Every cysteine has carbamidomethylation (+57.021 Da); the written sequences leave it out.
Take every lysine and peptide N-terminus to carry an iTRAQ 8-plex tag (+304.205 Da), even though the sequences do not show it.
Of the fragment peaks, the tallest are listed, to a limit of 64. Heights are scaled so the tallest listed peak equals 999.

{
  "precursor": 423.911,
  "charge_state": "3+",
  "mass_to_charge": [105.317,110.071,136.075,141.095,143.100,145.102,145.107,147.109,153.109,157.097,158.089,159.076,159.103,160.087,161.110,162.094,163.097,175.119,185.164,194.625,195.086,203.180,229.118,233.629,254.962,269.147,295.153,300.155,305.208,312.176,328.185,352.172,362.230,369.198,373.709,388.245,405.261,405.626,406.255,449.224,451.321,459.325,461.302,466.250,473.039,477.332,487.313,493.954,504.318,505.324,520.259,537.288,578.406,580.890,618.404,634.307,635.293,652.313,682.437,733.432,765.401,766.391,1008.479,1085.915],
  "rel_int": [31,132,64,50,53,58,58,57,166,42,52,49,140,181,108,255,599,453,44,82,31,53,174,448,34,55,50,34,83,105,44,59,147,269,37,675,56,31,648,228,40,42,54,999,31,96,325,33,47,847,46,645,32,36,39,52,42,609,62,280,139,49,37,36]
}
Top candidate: TVIDAPGHR, firm
Molecular formula: C48[13C]7H92N17[15N]O16
Theoretical neutral mass: 1268.7144 Da
Intensity explained: 65%
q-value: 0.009
Source protein: Elongation factor 1 alpha (Q5EUA2)
Protein positions: 70-78
Protein's organism: Phaeodactylum tricornutum
Neutral mass: 1268.711 Da
Matched peaks: 110.071 H immonium, 175.119 y1+, 195.086 internal-GH, 229.118 internal-ID, 233.629 y4++, 269.147 y5++, 295.153 y2-NH3+, 300.155 internal-IDA, 312.176 y2+, 328.185 internal-VID, 352.172 y3-NH3+, 369.198 y3+, 406.255 b1+, 449.224 y4-NH3+, 466.250 y4+, 477.332 a2+, 487.313 b2-H2O+, 505.324 b2+, 520.259 y5-NH3+, 537.288 y5+, 618.404 b3+, 634.307 y6-H2O+, 635.293 y6-NH3+, 652.313 y6+, 733.432 b4+, 765.401 y7+

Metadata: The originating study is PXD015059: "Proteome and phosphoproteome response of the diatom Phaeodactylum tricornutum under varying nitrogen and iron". Species: Phaeodactylum tricornutum. Protein cleavage by trypsin. For these measurements the instrument was LTQ Orbitrap Velos.